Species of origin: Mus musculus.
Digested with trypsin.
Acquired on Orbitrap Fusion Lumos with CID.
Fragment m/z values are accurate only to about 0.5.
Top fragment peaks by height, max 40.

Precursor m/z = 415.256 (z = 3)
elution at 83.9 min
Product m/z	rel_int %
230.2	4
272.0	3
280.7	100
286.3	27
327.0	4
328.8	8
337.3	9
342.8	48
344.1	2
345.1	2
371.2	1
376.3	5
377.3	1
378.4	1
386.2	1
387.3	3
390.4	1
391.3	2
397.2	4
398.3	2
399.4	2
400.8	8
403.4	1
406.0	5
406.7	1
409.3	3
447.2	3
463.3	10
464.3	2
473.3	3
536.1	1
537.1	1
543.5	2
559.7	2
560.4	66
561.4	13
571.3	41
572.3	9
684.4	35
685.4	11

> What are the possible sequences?
(+229.16)-FGHIPSK(+229.16) (prob. 0.99)

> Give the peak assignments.
y3(2+) (280.7), b3(2+) (286.3), y4(2+) (337.3), b4(2+) (342.8), y1 (376.3), y5(2+) (406.0), parent-H2O(3+) (409.3), y2 (463.3), y2 13C (464.3), y3 (560.4), y3 13C (561.4), b3 (571.3), b3 13C (572.3), b4 (684.4), b4 13C (685.4)

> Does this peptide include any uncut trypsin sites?
Count: 0.